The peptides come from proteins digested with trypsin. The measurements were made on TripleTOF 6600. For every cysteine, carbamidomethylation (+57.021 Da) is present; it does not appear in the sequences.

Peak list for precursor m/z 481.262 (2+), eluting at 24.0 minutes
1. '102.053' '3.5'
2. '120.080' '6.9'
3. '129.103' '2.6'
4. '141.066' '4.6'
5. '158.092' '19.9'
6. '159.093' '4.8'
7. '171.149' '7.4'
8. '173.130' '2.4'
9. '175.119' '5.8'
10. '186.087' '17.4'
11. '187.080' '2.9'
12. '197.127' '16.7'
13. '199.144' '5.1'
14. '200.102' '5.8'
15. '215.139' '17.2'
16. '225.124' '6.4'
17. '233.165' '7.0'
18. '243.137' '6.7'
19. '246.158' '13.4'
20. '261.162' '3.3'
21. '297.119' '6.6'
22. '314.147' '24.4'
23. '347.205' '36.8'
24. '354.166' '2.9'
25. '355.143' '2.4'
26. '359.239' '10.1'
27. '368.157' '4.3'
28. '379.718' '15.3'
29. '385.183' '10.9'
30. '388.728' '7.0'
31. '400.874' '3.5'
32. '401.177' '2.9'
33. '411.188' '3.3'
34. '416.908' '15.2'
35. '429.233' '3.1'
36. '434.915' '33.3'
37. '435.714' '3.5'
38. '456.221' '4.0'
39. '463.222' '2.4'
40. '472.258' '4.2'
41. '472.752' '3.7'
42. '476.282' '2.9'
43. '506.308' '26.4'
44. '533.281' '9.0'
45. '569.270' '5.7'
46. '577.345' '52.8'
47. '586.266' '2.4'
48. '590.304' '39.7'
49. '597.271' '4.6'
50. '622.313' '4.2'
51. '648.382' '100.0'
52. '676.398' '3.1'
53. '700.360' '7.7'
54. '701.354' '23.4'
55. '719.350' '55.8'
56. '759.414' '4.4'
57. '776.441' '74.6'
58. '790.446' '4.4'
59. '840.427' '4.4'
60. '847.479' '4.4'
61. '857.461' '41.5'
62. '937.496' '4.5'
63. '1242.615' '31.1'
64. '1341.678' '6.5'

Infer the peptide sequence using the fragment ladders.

A precursor at m/z 481.262 with charge 2+ means a neutral mass of 960.509 Da.

y ladder as read from the C-terminus, with water plus a proton (19.018) as the base:
y1 175.119: +156.101 = R
y2 246.158: +71.039 = A
y3 359.239: +113.081 = L/I
y4 506.308: +147.069 = F
y5 577.345: +71.037 = A
y6 648.382: +71.037 = A
y7 776.441: +128.059 = Q
y8 847.479: +71.038 = A
Between the last y ion and the whole peptide (MH+): 114.04 = N

From the N-terminus, the b series, with one proton (1.007) as its origin:
b2 186.087: +185.080 = a gap consistent with A + N, or G + Q
b3 314.147: +128.060 = Q
b4 385.183: +71.036 = A
b5 456.221: +71.038 = A

Calculated mass 960.514 Da; matched peptide NAQAAFLAR. Telling L from I takes more than these masses.

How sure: almost certain
Fragment ions: y1 = 175.119 | y2 = 246.158 | y3 = 359.239 | y4 = 506.308 | y5 = 577.345 | y6 = 648.382 | y7 = 776.441 | y7^2 = 388.728 | y8 = 847.479 | b2 = 186.087 | b3 = 314.147 | b4 = 385.183 | b5 = 456.221 | y7-NH3 = 759.414 | b3-NH3 = 297.119 | b4-NH3 = 368.157 | b6-NH3 = 586.266 | a2 = 158.092 | precursor-H2O^2 = 472.258 | precursor-NH3^2 = 472.752 | AQ internal = 200.102 | FL-CO internal = 233.165 | FL internal = 261.162 | imm. F = 120.080
Looks chimeric with: VVSSMFNTVSNKK (3+), giving b2 = 199.144 | y4 = 476.282 | y6 = 676.398 | y7 = 790.446 | y11 = 1242.615 | y12 = 1341.678